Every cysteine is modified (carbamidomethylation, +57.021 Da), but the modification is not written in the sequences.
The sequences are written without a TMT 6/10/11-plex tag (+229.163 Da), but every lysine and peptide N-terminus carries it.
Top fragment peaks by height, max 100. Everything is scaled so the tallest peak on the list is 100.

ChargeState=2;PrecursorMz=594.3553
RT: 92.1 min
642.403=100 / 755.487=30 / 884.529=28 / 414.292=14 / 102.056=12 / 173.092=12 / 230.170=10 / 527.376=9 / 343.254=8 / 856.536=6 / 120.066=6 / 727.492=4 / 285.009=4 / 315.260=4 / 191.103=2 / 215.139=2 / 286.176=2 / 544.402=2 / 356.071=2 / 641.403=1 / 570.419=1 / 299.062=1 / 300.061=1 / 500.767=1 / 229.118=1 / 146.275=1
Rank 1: LALDIEIAT
Confidence: moderate
Other candidates: LALDLEIAT (very low)
Observed mass: 1186.696 Da
Peaks accounted for (top candidate): 642.403 = b4 | 755.487 = b5 | 884.529 = b6 | 414.292 = b2 | 102.056 = y1-H2O | 173.092 = y2-H2O | 230.170 = cleaved tag | 527.376 = b3 | 343.254 = b1 | 856.536 = a6 | 120.066 = y1 | 727.492 = a5 | 315.260 = a1 | 191.103 = y2 | 286.176 = y3-H2O | 229.118 = internal LD

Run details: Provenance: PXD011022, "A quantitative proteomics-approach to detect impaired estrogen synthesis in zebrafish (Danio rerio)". This one is from Danio rerio. The sample: material: liver; time: 21 days exposure. Protease for the digest: trypsin. MS used: Q Exactive.